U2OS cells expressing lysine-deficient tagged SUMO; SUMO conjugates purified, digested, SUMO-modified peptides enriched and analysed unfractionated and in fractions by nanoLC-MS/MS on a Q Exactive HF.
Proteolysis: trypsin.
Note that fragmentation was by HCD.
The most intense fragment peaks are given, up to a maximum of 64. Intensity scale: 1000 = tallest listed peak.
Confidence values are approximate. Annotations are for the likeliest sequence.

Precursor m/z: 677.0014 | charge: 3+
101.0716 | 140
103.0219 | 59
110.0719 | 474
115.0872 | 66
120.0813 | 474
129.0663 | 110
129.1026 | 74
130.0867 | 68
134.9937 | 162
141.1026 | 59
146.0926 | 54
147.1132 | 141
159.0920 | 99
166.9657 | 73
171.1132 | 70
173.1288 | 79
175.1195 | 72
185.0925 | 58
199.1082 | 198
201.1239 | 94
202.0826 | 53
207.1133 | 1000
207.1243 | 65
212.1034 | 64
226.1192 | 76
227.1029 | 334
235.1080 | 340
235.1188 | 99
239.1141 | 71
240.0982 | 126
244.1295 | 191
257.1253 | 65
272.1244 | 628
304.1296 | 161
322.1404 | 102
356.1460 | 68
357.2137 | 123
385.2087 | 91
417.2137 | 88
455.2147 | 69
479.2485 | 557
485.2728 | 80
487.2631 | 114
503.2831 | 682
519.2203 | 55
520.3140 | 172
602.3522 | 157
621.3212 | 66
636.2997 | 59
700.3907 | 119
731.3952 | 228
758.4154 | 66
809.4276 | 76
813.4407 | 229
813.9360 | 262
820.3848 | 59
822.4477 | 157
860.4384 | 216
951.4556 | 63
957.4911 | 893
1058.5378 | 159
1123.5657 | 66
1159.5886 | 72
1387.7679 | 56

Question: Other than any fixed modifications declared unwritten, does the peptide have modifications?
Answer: No modification to report.

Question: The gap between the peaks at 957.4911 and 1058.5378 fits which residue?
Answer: The interval measures 101.0467 and matches threonine (T), residue mass 101.0477.

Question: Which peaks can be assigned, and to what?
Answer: 147.1132 y1 +K, 503.2831 y5, 602.3522 y6 +V, 731.3952 y7 +E, 860.4384 y8 +E, 957.4911 y9 +P, 479.2485 y9²⁺, 1058.5378 y10 +T, 1159.5886 y11 +T, 235.1080 b2 +SF, 322.1404 b3 +S, 129.1026 y1-H2O, 130.0867 y1-NH3, 485.2728 y5-H2O, 304.1296 b3-H2O, 417.2137 b4-H2O, 207.1133 a2, 171.1132 int. TP-CO, 173.1288 int. SL-CO, 199.1082 int. TP, 201.1239 int. SL, 202.0826 int. SN, 227.1029 int. PE, 356.1460 int. PEE, 455.2147 int. PEEV, 120.0813 imm. F

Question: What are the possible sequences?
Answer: SFSLSSNFTTPEEVPTGTK
Reliability: confident

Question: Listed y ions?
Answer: y1, y5, y6, y7, y8, y9, y10 and y11.

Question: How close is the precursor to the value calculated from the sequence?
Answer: The error is +6.7 ppm relative to the theoretical m/z of 676.9969.